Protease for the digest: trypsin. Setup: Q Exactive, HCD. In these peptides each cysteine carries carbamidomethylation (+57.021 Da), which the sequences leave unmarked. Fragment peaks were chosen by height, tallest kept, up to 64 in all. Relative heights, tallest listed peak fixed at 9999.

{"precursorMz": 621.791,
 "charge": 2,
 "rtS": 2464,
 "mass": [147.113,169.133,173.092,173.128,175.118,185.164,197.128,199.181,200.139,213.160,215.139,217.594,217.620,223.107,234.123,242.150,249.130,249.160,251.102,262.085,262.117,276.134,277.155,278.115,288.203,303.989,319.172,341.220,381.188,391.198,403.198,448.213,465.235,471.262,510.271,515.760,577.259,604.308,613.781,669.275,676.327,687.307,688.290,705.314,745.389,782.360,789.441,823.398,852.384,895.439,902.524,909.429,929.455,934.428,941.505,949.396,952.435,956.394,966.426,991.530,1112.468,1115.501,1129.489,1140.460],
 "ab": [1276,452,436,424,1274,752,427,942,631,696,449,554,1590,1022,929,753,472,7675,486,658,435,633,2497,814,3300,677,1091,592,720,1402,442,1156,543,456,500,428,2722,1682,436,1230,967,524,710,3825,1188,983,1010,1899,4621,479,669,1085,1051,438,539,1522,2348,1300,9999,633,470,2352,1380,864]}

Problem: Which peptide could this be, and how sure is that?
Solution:
- LYNFQEEGSR - very strong

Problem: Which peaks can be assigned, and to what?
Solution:
175.118	y1+
234.123	int NF-CO
249.160	a2+
262.117	int NF
276.134	int FQ
277.155	b2+
278.115	int YN
319.172	y3+
391.198	b3+
448.213	y4+
577.259	y5+
687.307	y6-H2O+
688.290	y6-NH3+
705.314	y6+
852.384	y7+
949.396	y8-NH3+
966.426	y8+
1112.468	y9-NH3+
1129.489	y9+

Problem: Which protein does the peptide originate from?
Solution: single-stranded DNA cytosine deaminase (APOBEC3H, F1MP61), residues 135 to 144.

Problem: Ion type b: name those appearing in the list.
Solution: b2 and b3.

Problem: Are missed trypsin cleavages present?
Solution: It has none.